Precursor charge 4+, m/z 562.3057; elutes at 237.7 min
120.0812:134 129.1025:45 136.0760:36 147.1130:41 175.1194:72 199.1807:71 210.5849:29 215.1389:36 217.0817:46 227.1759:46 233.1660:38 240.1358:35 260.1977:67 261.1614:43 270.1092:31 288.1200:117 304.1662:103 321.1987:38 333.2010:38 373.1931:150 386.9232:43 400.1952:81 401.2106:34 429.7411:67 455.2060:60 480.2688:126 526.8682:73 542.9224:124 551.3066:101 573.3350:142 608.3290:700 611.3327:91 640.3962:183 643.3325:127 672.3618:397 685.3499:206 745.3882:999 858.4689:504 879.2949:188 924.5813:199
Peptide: LLSEAFLEVDTAVLHGAPHAR
How sure: 90%
Mods: none; Chemical formula: C101H160N28O30; Share of listed intensity explained: 64%; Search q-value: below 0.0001; Organism: Toxoplasma gondii; Residues whose order the peaks leave open: S3-E8, V9-V13, P18-A20
Peak assignments:
745.3882 → y(7)
608.3290 → y(6)
858.4689 → y(8)
672.3618 → y(13)^2+
373.1931 → y(7)^2+
120.0812 → immonium F
480.2688 → y(4)
288.1200 → int SEA
551.3066 → y(5)
175.1194 → y(1)
199.1807 → a(2)
429.7411 → y(8)^2+
227.1759 → b(2)
217.0817 → int SE
261.1614 → int FL
233.1660 → int FL-CO
270.1092 → int SEA-H2O

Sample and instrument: Species in the dataset: Homo sapiens and Toxoplasma gondii RH. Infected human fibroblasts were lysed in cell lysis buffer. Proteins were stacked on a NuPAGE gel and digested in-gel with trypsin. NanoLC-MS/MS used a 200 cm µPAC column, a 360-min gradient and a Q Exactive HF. Conditions of this sample: strain: RH AP2XII-1 mAID / AP2XI-2 mAID; material: infected human foreskin fibroblast cells; genotype: AP2XII-1 and AP2XI-2 conditional double knockdown (auxin-inducible degron); treatment: indole-3-acetic acid (AP2 depletion); time: 48 h; medium: DMEM with 10% fetal bovine serum. The digestion used trypsin. The experiment used Q Exactive HF as its mass spectrometer.